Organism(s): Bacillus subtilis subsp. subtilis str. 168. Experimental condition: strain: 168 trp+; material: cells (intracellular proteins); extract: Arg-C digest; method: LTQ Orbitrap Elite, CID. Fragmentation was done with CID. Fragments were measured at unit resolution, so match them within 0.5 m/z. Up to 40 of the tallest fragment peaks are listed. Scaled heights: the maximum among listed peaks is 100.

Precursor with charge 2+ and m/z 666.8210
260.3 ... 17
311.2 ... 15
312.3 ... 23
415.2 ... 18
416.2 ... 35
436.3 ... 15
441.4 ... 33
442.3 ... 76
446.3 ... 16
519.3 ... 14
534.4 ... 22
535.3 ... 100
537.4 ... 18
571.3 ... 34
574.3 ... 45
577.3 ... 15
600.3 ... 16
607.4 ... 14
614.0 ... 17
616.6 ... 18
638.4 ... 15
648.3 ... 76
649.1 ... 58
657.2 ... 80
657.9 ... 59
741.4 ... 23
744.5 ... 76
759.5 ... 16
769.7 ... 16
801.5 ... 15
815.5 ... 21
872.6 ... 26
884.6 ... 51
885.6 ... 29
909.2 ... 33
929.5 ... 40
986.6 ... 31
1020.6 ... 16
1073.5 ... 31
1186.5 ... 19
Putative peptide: GSDSGGGAGIQADIK, probability 99%
Molecular formula: C53H89N17O23
Calculated mass: 1331.6317 Da
Intensity explained: 35%
Backbone bonds with an ion: 11 of 14
Protein match: Hydroxymethylpyrimidine/phosphomethylpyrimidine kinase (thiD, O31620)
Observed mass: 1331.627 Da
Annotated peaks: {"744.5": "y7", "657.9": "precursor-H2O(2+)", "574.3": "y5", "929.5": "y10", "986.6": "y11", "1073.5": "y12", "872.6": "y9", "741.4": "b10-H2O", "815.5": "y8", "1186.5": "b14", "537.4": "y12(2+)", "260.3": "y2", "446.3": "y4", "759.5": "b10", "638.4": "y14(2+)"}